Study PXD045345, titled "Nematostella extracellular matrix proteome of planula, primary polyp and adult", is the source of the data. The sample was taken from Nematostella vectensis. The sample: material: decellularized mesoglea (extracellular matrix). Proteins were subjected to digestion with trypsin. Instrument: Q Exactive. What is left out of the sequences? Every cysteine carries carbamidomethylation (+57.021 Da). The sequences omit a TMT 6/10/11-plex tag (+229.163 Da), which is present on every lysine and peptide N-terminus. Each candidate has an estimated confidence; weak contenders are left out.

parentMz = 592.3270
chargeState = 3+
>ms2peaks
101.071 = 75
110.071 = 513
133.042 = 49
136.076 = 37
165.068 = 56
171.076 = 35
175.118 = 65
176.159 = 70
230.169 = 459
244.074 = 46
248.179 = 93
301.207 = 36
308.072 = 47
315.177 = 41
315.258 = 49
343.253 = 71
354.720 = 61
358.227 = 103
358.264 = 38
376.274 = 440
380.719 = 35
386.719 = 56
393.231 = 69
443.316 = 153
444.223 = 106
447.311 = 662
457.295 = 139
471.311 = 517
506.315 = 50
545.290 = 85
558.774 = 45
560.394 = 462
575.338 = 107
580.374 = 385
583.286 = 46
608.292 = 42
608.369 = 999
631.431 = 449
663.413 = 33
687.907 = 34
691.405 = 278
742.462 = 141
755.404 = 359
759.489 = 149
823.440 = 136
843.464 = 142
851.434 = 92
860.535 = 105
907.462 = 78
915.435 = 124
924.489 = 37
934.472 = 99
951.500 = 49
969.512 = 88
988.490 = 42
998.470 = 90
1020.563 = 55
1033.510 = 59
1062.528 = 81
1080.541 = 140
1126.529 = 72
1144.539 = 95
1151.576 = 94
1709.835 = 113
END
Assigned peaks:
mz,ion
376.274,y1 +K
447.311,y2 +A
560.394,y3 +L
631.431,y4 +A
759.489,y5 +Q
860.535,y6 +T
1020.563,y7 +C
301.207,b1 +A
358.227,b2 +G
471.311,b3 +L
608.369,b4 +H
755.404,b5 +M(ox)
915.435,b6 +C
1144.539,b8 +TQ
608.292,b9^2 +A
358.264,y1-18
742.462,y5-17
691.405,b5-64
851.434,b6-64
998.470,b7-18
1080.541,b8-64
1126.529,b8-18
1151.576,b9-64
443.316,a3
580.374,a4
308.072,internal M(ox)C
101.071,imm(Q)
110.071,imm(H)
133.042,imm(C(cam))
230.169,intact tag
Ranked matches: {"AGLHM(ox)CTQALAK": "confident"}
PTMs: oxidation on M5; Molecular formula: C70[13C]8H133N19[15N]2O21S2; Cleavages seen: 11 of 11; Source protein: Pteridine reductase (NEMVEDRAFT_v1g203195, A7RWI1); Taxon: Nematostella vectensis; Neutral mass: 1773.959 Da